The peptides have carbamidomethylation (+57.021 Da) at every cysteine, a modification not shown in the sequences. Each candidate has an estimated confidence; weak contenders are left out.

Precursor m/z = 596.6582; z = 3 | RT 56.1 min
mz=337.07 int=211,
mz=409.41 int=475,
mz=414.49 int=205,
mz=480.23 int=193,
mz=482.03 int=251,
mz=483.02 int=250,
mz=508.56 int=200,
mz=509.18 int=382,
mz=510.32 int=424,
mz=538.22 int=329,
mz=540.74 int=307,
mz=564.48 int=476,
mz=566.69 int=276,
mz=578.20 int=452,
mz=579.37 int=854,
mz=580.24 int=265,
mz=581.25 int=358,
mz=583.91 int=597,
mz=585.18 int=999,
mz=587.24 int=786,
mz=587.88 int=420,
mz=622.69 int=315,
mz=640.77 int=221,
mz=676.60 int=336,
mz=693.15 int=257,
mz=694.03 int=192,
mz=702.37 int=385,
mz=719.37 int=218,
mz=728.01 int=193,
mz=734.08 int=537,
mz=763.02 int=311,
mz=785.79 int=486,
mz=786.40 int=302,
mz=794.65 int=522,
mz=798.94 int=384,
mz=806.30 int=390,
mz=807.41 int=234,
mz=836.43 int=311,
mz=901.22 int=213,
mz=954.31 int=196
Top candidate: TVANPPLIFNVNWFR
Confidence in the match: very strong
Mods: none
Formula: C86H126N22O20
Monoisotopic mass: 1786.9519 Da
Precursor error: +0.5 ppm
Explained intensity: 15%
Backbone bonds with an ion: 5 of 14
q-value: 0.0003
Protein match: Phosphoenolpyruvate carboxykinase [GTP] (pckG, B2URF0)
Stretches of unproven order: T1-V2, A3-N4, P5-V11, F14-R15
Fragment matches: 583.91: b11^2+, 640.77: b12^2+, 702.37: y11^2+, 734.08: b13^2+, 794.65: y13^2+

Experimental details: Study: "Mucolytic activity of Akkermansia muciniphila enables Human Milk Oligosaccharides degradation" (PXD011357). organism=Akkermansia muciniphila ATCC BAA-835. Recorded for this sample: strain: Muc T (ATCC BAA-835); material: cells; genotype: wild type; medium: basal medium with 0.5% purified mucin; time: 15 h. Enzyme used for proteolysis: trypsin. Spectra from LTQ Orbitrap, fragmentation method CID. The fragment scans are low resolution (about ±0.5 m/z).